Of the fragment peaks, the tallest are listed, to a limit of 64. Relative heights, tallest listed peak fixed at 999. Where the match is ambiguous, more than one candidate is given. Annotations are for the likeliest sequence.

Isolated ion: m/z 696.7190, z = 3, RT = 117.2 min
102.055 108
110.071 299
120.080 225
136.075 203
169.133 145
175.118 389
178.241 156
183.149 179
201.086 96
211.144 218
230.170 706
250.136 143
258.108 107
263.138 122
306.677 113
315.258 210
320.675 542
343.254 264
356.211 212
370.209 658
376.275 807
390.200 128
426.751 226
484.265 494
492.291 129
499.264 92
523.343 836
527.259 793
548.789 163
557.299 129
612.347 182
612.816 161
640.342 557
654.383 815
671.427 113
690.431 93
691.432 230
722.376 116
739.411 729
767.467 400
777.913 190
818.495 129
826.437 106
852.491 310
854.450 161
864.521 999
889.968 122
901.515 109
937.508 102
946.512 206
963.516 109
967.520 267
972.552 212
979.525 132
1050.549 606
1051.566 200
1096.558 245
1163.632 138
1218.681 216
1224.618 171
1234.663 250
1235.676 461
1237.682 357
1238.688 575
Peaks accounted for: 102.06 = Imm-E | 110.07 = Imm-H | 120.08 = Imm-F | 183.15 = internal PL-CO | 211.14 = internal PL | 230.17 = tag ion | 258.11 = internal EQ | 320.68 = b3²⁺ | 370.21 = b4²⁺ | 376.28 = y1 | 390.20 = b1 | 426.75 = b5²⁺ | 484.27 = b6²⁺ | 499.26 = a2 | 523.34 = y2 | 527.26 = b2 | 548.79 = b7²⁺ | 612.35 = a3 | 612.82 = b8²⁺ | 640.34 = b3 | 654.38 = y3 | 739.41 = b4 | 767.47 = y4 | 852.49 = b5 | 864.52 = y5 | 967.52 = b6 | 1096.56 = b7 | 1224.62 = b8
Candidate: (+229.16)-C(+57.02)HLVIDEQPLMFK(+229.16) (near certain, 99%)
Molecular formula: C89[13C]8H156N20[15N]2O24S2
Calculated mass: 2087.1313 Da
Precursor mass error: +1.8 ppm
Backbone bonds with an ion: 12 of 12
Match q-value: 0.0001
Protein's organism: Felis catus
Precursor neutral mass: 2087.135 Da
Residues the ladder does not order: none

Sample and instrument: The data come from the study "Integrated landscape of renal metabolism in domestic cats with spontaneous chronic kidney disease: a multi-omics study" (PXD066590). Organism of origin: Felis catus. Conditions of this sample: material: kidney medulla. Digestion: trypsin. MS/MS acquired on Orbitrap Fusion Lumos.